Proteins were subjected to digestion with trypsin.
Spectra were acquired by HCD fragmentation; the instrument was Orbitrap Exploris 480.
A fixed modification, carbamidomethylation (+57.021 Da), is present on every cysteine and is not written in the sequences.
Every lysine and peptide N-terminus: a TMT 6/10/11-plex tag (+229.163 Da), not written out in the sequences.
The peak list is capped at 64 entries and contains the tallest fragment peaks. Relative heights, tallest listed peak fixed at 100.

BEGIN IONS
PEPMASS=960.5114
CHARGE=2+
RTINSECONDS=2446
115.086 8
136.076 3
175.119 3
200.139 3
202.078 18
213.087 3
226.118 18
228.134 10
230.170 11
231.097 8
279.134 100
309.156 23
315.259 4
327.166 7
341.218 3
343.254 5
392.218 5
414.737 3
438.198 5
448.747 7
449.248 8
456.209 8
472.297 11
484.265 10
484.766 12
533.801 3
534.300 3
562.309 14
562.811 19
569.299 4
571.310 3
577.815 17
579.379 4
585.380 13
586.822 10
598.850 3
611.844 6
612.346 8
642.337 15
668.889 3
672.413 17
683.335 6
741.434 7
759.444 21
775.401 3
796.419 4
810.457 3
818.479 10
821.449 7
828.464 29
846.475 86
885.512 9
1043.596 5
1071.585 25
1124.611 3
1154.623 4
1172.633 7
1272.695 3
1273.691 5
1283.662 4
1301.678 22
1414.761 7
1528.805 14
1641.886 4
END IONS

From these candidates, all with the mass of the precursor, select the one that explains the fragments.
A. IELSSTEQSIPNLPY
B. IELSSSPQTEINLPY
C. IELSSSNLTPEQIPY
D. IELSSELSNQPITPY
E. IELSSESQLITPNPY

Candidate B, IELSSSPQTEINLPY.

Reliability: 99%
Peak identities: immonium Y at 136.076; IN-CO internal at 200.139; TE-H2O internal at 213.087; PQ internal at 226.118; IN internal at 228.134; cleaved tag at 230.170; TE internal at 231.097; y(2)+ at 279.134; PQT-H2O internal at 309.156; a(1)+ at 315.259; PQT internal at 327.166; INL internal at 341.218; b(1)+ at 343.254; y(3)+ at 392.218; PQTE internal at 456.209; b(2)+ at 472.297; b(3)+ at 585.380; b(4)+ at 672.413; PQTEIN internal at 683.335; b(5)-H2O+ at 741.434; b(5)+ at 759.444; a(6)+ at 818.479; b(6)-H2O+ at 828.464; b(6)+ at 846.475; a(8)+ at 1043.596; b(8)+ at 1071.585; b(9)-H2O+ at 1154.623; b(9)+ at 1172.633; a(10)+ at 1273.691; b(10)-H2O+ at 1283.662; b(10)+ at 1301.678; b(11)+ at 1414.761; b(12)+ at 1528.805; b(13)+ at 1641.886